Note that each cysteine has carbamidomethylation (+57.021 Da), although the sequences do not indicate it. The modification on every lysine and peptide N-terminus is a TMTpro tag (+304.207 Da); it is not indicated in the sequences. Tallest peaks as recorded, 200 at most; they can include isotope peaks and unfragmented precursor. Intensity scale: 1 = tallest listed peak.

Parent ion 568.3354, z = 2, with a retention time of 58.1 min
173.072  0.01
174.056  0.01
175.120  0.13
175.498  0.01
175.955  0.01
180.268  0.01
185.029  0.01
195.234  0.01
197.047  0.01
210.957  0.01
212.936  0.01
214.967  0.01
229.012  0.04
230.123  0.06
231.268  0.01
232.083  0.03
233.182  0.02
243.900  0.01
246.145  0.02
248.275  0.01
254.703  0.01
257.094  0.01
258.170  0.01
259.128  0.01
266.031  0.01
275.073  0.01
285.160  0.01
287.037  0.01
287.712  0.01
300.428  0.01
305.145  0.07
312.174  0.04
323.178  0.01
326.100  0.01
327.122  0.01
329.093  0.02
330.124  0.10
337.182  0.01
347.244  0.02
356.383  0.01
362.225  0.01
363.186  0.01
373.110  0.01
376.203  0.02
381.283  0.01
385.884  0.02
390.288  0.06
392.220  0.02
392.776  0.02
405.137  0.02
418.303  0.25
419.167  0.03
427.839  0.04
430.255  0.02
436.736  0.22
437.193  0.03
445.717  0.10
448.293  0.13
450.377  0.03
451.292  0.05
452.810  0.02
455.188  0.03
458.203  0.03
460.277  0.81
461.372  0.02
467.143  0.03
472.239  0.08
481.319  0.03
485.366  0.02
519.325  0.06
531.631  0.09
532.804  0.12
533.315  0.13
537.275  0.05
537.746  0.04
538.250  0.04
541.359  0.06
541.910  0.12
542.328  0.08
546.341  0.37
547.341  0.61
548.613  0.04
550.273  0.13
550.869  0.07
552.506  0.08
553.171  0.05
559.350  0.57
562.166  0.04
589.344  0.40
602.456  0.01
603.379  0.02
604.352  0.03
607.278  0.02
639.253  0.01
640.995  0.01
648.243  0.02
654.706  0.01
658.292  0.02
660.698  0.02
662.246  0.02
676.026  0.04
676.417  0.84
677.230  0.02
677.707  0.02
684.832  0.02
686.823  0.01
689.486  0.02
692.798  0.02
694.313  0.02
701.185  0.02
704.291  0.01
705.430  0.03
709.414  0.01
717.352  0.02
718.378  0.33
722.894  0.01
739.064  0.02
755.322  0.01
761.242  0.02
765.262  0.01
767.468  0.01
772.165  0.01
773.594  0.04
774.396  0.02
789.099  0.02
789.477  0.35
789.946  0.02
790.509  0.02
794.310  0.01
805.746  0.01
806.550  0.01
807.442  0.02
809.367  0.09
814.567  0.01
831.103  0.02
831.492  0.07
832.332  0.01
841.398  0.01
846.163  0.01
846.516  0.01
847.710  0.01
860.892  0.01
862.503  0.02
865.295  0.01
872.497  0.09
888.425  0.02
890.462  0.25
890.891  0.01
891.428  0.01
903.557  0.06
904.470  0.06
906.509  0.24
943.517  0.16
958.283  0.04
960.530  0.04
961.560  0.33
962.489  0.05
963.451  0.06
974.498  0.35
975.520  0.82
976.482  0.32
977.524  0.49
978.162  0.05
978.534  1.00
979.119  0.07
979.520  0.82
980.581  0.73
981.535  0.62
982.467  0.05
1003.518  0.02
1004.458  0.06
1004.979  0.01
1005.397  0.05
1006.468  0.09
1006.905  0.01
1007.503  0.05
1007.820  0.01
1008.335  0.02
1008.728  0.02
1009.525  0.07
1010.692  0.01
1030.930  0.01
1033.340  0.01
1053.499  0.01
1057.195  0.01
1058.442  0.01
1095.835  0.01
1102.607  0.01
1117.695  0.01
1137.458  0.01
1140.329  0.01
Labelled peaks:
175.12,y1
418.30,b1
547.34,b2
589.34,y5
718.38,y6
789.48,b4
872.50,b5-18
961.56,b6
Match: IEEITAR
Reliability: fairly high
Modified residues: only the fixed ones; Chemical formula: C43[13C]7H87N11[15N]2O16; Calculated monoisotopic mass: 1134.6569 Da; Error: -0.6 ppm; Matched intensity: 16%; Bonds covered: 4 of 6; Measured neutral mass: 1134.656 Da; Stretches of unproven order: E3-I4, T5-A6

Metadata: Origin (species): Streptomyces formicae. Sample details: material: whole-cell biomass; medium: SFM agar; time: 5 days growth. enzyme=trypsin. Measured on Orbitrap Eclipse (CID).